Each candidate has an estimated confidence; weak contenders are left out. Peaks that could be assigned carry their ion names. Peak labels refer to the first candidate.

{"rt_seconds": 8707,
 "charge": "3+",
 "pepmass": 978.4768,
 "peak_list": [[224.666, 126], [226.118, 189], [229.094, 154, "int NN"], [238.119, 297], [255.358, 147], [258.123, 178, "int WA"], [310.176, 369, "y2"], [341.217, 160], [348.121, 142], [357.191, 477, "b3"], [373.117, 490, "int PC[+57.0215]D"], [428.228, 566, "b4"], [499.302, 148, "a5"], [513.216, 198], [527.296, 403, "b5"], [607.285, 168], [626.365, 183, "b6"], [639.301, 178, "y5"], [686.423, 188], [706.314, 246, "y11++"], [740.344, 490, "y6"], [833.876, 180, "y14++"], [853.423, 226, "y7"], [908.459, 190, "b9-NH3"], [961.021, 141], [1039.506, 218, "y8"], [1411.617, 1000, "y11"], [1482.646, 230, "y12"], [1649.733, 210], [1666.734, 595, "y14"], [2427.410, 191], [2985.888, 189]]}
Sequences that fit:
1. GLWAVVNNAGVSVPSAPC[+57.0215]DWLTVDDYK (90%)
Elemental formula: C132H197N33O41S | Precursor mass error: +0.7 ppm | Explained intensity: 74% | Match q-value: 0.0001 | Species: Sparus aurata | Order taken from the database: G1-W3, N7-V13, P14-S15, P17-D19, V23-D25, Y26-K27

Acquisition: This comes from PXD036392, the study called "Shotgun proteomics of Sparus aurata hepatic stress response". The sample analysed here came from Sparus aurata. Enzymatic digestion was performed using trypsin. MS/MS acquired on Q Exactive.